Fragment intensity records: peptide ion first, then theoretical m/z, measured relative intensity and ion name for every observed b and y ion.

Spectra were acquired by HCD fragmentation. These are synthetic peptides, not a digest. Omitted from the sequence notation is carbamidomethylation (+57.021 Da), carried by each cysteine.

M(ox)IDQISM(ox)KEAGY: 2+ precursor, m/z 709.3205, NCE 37
182.081 98 y1+
239.103 82 y2+
261.127 100 b2+
310.140 10 y3+
376.154 92 b3+
439.182 4 y4+
504.212 57 b4+
567.277 74 y5+
617.296 17 b5+
704.328 4 b6+
714.313 12 y6+
801.345 33 y7+
914.429 21 y8+
1042.487 7 y9+

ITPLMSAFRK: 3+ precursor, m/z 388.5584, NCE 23
147.113 2 y1+
215.139 22 b2+
312.192 1 b3+
370.200 2 y6++
426.742 4 y7++
450.282 2 y3+
475.268 100 y8++
521.319 2 y4+
525.792 18 y9++
608.352 9 y5+
739.392 20 y6+
852.476 4 y7+

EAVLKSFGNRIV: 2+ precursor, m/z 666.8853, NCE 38
118.086 3 y1+
201.087 64 b2+
300.155 40 b3+
460.769 12 y8++
501.314 3 y4+
558.336 15 y5+
705.404 27 y6+
792.436 100 y7+
920.531 45 y8+
1033.615 35 y9+
1132.684 5 y10+